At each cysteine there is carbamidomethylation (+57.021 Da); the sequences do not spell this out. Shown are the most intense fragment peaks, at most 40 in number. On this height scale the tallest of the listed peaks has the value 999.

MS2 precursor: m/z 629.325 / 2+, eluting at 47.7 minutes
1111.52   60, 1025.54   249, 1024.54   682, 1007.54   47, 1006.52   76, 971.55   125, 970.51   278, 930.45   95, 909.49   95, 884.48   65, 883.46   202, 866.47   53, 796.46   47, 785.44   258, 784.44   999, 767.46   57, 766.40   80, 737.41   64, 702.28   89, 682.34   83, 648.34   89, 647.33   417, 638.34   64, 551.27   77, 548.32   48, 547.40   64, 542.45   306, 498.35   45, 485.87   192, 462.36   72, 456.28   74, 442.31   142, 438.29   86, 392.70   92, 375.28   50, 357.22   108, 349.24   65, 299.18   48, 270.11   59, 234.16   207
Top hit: SSLSVHANLDSK (prob. 99%)
Molecular formula: C52H88N16O20
Theoretical neutral mass: 1256.6361 Da
Cleavages seen: 10 of 11
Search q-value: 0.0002
From protein: CDP-glucose 4,6-dehydratase (B9G79_10580, A0A1Z3N932)
Position in protein: 293-304
Observed mass: 1256.635 Da
Order taken from the database: none
Ion assignments:
* 234.16 = y2 +SK
* 349.24 = y3 +D
* 462.36 = y4 +L
* 647.33 = y6 +AN
* 784.44 = y7 +H
* 392.70 = y7(2+)
* 883.46 = y8 +V
* 442.31 = y8(2+)
* 970.51 = y9 +S
* 485.87 = y9(2+)
* 542.45 = y10(2+) +L
* 375.28 = b4
* 682.34 = b7 +VHA
* 796.46 = b8 +N
* 909.49 = b9 +L
* 1024.54 = b10 +D
* 1111.52 = b11 +S
* 766.40 = y7-18
* 866.47 = y8-17
* 270.11 = b3-18
* 357.22 = b4-18
* 456.28 = b5-18
* 1006.52 = b10-18
* 648.34 = y6 iso1
* 785.44 = y7 iso1
* 884.48 = y8 iso1
* 971.55 = y9 iso1
* 1025.54 = b10 iso1

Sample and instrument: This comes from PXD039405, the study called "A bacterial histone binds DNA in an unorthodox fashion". Sample details: organism: Bdellovibrio bacteriovorus; material: cells; extract: sucrose gradient top fraction (soluble cytosolic proteins); method: LTQ Orbitrap Velos, CID, 120 min stepped gradient. Peptides were produced with trypsin as the protease. Fragmentation was carried out by CID. Fragment masses are of low resolution, good to about 0.5 m/z.